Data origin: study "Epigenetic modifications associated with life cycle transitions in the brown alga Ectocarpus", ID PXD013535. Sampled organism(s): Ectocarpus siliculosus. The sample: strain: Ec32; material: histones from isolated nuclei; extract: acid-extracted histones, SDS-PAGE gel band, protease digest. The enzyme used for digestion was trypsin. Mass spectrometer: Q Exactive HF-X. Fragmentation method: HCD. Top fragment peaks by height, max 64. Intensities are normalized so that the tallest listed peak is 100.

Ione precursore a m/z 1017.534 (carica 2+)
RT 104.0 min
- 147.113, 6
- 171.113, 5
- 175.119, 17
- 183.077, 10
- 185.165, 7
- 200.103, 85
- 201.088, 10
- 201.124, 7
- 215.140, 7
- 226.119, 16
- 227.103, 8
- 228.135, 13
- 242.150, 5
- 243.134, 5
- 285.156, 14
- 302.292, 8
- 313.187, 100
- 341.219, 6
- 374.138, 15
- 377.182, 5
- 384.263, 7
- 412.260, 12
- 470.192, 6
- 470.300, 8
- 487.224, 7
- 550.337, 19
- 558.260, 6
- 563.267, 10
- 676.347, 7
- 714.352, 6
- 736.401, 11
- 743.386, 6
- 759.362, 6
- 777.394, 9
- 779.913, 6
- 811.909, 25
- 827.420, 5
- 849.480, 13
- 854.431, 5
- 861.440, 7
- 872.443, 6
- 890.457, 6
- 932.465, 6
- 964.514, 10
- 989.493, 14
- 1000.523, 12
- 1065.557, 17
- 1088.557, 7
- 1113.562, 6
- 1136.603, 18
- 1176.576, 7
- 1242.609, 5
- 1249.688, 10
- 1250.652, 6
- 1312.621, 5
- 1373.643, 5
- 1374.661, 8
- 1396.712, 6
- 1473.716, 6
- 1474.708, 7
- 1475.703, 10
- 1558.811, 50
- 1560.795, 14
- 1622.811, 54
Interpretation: AQLVPEM(+15.99)LATDLADYLVR (0.99)
Chemical formula: C90H148N22O29S
Explained intensity: 63%
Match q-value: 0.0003
Protein's organism: Ectocarpus siliculosus
Observed mass: 2033.053 Da
Residues whose order the peaks leave open: A1-Q2, P5-E6, A13-D14, Y15-V17
Assigned peaks: y1 = 175.12 | y4 = 550.34 | y6 = 736.40 | y7 = 849.48 | y8 = 964.51 | y9 = 1065.56 | y10 = 1136.60 | y11 = 1249.69 | y12 = 1396.71 | y14 = 1622.81 | y14++ = 811.91 | y15++ = 861.44 | b2 = 200.10 | b3 = 313.19 | b4 = 412.26 | y14-CH4SO = 1558.81 | y14-CH4SO++ = 779.91 | b2-NH3 = 183.08 | a4 = 384.26 | internal PE = 227.10 | internal QL = 242.15 | internal QLV = 341.22 | internal PEM(+15.99) = 374.14 | internal PEM(+15.99)L = 487.22 | internal PEM(+15.99)LA = 558.26